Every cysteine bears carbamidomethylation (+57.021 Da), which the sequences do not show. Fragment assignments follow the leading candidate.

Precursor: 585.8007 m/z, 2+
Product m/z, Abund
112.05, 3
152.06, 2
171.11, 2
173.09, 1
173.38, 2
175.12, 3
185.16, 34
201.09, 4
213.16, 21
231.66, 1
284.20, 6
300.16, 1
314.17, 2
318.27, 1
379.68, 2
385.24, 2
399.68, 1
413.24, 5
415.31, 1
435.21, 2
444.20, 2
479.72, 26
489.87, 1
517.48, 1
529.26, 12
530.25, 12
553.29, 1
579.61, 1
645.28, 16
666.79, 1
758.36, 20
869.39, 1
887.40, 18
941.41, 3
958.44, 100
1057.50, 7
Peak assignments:
171.11  int VA
173.09  int AE-CO
175.12  y1
185.16  a2
201.09  int AE
213.16  b2
284.20  b3
300.16  int VAE
314.17  int AEL
379.68  y6^2
385.24  a4
413.24  b4
444.20  y7^2
479.72  y8^2
529.26  y9^2
530.25  y4
645.28  y5
758.36  y6
869.39  y7-H2O
887.40  y7
941.41  y8-NH3
958.44  y8
1057.50  y9
Assignment: IVAELDSMHR [confident, 99%]
Modified residues: none
Elemental formula: C49H83N15O16S
Calculated monoisotopic mass: 1169.5863 Da
Precursor error: +0.5 ppm
Share of listed intensity explained: 94%
Backbone bonds with an ion: 7 of 9
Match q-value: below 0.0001
Protein: Ribonuclease D (rnd, A0A0D8FRB8)
Position in protein: 204-213
Species: Ferrimicrobium acidiphilum
Precursor neutral mass: 1169.587 Da

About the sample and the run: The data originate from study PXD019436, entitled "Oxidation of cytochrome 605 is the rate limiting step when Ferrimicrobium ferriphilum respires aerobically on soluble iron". Sample species: Ferrimicrobium acidiphilum DSM 19497. The study asks which respiratory proteins let the acidophilic actinobacterium Ferrimicrobium acidiphilum oxidise extracellular ferrous iron, combining in situ absorbance kinetics on intact cells with genomic and proteomic analysis. For the proteome, a single cell pellet was digested and fractionated offline into 12 fractions, each analysed by LC-MS/MS. Recorded for this sample: strain: DSM 19497; material: cells. Peptides were produced with trypsin as the protease. Fragmentation by HCD; spectra measured on Orbitrap Fusion.